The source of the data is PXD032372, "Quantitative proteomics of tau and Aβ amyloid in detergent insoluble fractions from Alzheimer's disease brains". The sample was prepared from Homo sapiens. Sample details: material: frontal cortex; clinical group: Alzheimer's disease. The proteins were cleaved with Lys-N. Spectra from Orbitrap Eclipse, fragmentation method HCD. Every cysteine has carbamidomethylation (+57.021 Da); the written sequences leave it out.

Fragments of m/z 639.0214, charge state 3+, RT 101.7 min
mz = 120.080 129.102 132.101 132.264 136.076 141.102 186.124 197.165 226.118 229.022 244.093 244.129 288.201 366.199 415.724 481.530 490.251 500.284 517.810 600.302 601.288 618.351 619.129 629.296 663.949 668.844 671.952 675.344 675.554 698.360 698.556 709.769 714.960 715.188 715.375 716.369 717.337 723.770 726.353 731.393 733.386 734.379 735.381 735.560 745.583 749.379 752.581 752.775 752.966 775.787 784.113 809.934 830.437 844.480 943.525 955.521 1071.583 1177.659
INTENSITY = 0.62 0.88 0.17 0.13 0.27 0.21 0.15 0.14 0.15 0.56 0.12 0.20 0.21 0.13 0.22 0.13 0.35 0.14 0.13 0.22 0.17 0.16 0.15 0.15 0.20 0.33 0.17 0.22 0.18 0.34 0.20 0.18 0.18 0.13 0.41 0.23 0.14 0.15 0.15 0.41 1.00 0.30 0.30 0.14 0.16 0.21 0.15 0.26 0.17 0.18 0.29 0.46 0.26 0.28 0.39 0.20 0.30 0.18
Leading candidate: KQTFIDPLQLLQDKDL 99%
Modified residues: none
Chemical formula: C87H143N21O27
Precursor mass error: -2.0 ppm
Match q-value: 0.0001
Source protein: Endophilin-A3 (SH3GL3, Q99963)
Protein's organism: Homo sapiens
Annotated peaks: {"y1": 132.101, "y4": 490.251, "y6": 731.393, "y6^2": 366.199, "y7": 844.480, "b6": 733.386, "b7": 830.437, "b7^2": 415.724, "b8": 943.525, "b9": 1071.583, "y5-H2O": 600.302, "y5-NH3": 601.288, "y8-NH3": 955.521, "b2-H2O^2": 120.080, "b6-H2O": 715.375, "b6-NH3": 716.369}